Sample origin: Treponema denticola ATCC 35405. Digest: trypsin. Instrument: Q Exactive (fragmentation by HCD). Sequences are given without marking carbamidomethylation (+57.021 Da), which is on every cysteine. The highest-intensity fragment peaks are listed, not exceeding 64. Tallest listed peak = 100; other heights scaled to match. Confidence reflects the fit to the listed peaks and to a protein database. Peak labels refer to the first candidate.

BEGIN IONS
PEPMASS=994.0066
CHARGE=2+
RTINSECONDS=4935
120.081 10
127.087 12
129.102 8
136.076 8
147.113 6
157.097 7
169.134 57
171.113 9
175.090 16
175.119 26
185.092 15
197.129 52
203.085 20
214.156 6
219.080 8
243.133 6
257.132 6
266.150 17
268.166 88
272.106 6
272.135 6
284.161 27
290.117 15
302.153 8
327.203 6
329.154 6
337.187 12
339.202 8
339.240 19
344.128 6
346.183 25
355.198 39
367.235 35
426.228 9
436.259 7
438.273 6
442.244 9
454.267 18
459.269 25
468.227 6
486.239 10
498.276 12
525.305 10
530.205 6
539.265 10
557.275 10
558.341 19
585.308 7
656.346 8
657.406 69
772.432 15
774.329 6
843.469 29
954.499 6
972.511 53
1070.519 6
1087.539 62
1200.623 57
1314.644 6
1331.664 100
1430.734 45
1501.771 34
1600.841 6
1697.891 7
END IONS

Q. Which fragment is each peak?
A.
157.097  int(SP-CO)
169.134  int(PV-CO)
171.113  int(VA)
175.090  a(2)
175.119  y(1)
185.092  int(SP)
197.129  int(PV)
203.085  b(2)
219.080  int(MS)
266.150  int(SPV-H2O)
268.166  int(PVA)
272.106  b(3)-H2O
272.135  y(2)-NH3
284.161  int(SPV)
290.117  b(3)
302.153  int(AVM)
329.154  y(3)-NH3
346.183  y(3)
355.198  int(SPVA)
367.235  int(PVAV)
442.244  y(4)-NH3
459.269  y(4)
468.227  b(5)-H2O
486.239  b(5)
498.276  int(PVAVM)
539.265  b(6)-H2O
557.275  b(6)
558.341  y(5)
656.346  b(7)
657.406  y(6)
772.432  y(7)
843.469  y(8)
954.499  y(9)-H2O
972.511  y(9)
1070.519  y(10)-NH3
1087.539  y(10)
1200.623  y(11)
1314.644  y(12)-NH3
1331.664  y(12)
1430.734  y(13)
1501.771  y(14)
1600.841  y(15)
1697.891  y(16)

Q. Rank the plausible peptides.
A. AMSPVAVMIDEADVVLGNR - 0.99